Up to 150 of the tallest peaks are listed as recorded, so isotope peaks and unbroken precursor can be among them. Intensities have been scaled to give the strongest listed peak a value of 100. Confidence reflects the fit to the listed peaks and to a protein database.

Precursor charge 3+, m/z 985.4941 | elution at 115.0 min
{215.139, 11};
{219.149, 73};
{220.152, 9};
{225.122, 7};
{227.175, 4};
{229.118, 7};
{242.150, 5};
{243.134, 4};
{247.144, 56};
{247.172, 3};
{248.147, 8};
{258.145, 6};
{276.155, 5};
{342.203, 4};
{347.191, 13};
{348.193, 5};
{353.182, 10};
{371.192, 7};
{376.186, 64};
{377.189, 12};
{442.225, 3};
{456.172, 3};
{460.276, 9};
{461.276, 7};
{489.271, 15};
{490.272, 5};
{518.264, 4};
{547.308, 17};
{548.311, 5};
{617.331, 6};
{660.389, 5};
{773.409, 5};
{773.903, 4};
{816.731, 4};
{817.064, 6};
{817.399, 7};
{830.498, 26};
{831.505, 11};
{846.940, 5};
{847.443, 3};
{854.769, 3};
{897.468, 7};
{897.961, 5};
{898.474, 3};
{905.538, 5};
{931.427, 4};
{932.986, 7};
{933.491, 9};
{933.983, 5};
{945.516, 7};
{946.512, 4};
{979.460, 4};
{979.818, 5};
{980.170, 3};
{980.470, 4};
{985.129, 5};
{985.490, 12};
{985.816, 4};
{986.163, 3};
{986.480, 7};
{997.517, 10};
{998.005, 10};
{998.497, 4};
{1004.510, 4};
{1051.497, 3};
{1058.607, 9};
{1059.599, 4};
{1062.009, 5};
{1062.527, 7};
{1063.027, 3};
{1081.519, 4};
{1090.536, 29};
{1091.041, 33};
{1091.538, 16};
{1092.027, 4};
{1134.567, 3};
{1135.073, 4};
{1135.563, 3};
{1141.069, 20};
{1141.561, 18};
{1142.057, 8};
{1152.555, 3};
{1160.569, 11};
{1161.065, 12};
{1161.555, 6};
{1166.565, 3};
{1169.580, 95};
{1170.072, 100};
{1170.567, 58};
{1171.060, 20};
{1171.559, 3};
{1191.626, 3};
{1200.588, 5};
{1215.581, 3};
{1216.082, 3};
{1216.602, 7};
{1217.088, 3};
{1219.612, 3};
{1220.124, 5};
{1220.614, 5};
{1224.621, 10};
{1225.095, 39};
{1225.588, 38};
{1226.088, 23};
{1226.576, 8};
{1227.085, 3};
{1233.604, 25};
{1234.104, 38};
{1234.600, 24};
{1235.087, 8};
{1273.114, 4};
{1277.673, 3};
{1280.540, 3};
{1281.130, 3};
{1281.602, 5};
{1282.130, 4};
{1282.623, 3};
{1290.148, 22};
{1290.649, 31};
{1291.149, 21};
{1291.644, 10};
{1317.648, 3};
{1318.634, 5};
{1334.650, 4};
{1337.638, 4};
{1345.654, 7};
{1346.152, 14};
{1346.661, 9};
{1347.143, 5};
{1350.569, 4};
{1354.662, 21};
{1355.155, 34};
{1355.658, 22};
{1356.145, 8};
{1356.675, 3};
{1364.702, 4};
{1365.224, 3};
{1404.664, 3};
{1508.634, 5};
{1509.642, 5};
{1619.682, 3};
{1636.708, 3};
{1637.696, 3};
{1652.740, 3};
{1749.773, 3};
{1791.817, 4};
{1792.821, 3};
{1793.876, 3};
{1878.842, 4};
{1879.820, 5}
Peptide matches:
* FVELQGTGEEATFSREDLDGLLSLAEK | very strong
Modified residues: none; Molecular formula: C129H204N32O47; Share of listed intensity explained: 79%; Measured neutral mass: 2953.460 Da; Order not fixed by the main ion series: F1-V2, G8-E9, S14-D17, G20-L21
Ion assignments:
m/z 1170.072: y22++ 13C
m/z 1169.580: y22++
m/z 219.149: a2
m/z 376.186: b3
m/z 1170.567: y22++ 13C2
m/z 247.144: b2
m/z 1225.095: y23-NH3++
m/z 1225.588: y23-NH3++ 13C
m/z 1234.104: y23++ 13C
m/z 1355.155: y25++ 13C
m/z 1091.041: y20++ 13C
m/z 1290.649: y24++ 13C
m/z 1090.536: y20++
m/z 830.498: y8
m/z 1233.604: y23++
m/z 1234.600: y23++ 13C2
m/z 1226.088: y23-NH3++ 13C2
m/z 1290.148: y24++
m/z 1355.658: y25++ 13C2
m/z 1354.662: y25++
m/z 1291.149: y24++ 13C2
m/z 1171.060: y22++ 13C3
m/z 1141.069: y21++
m/z 547.308: y5
m/z 1091.538: y20++ 13C2
m/z 489.271: b4
m/z 1346.152: y25-NH3++
m/z 347.191: y3
m/z 377.189: b3 13C
m/z 1161.065: y22-H2O++ 13C
m/z 985.490: precursor+++
m/z 1160.569: y22-H2O++
m/z 831.505: y8 13C
m/z 215.139: int. EL-CO
m/z 997.517: y18++
m/z 1291.644: y24++ 13C3
m/z 353.182: int. ELQ-H2O
m/z 460.276: y4
m/z 933.491: y17++ 13C
m/z 220.152: a2 13C
m/z 1058.607: y10
m/z 1346.661: y25-NH3++ 13C
m/z 248.147: b2 13C
m/z 945.516: y9
m/z 461.276: a4
m/z 229.118: int. VE
m/z 1345.654: y25-H2O++
m/z 371.192: int. ELQ
m/z 897.468: y16++
m/z 932.986: y17++
m/z 225.122: int. EL-H2O
m/z 258.145: y2-H2O
m/z 617.331: b5
m/z 276.155: y2
m/z 242.150: int. LQ
m/z 660.389: y6
m/z 846.940: y15++
m/z 490.272: b4 13C
m/z 773.409: y14++
m/z 348.193: y3 13C
m/z 979.818: precursor-NH3+++
m/z 897.961: y16++ 13C
m/z 548.311: y5 13C
m/z 1879.820: b17-NH3
m/z 1878.842: b17-H2O
m/z 985.816: precursor+++ 13C
m/z 227.175: int. LL
m/z 342.203: int. VEL
m/z 946.512: y9 13C
m/z 1081.519: y20-H2O++
m/z 243.134: int. EL
m/z 847.443: y15++ 13C
m/z 1281.130: y24-H2O++
m/z 1404.664: b26++

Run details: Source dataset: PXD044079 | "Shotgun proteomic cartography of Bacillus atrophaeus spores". The sample under study is from Bacillus atrophaeus ATCC 9372. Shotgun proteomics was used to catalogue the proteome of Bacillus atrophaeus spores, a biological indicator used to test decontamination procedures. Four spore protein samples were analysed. Sample details: strain: ATCC 9372; material: spores; extract: SDS-PAGE single band, trypsin digest. Proteins were proteolysed with trypsin. Measured on Q Exactive HF.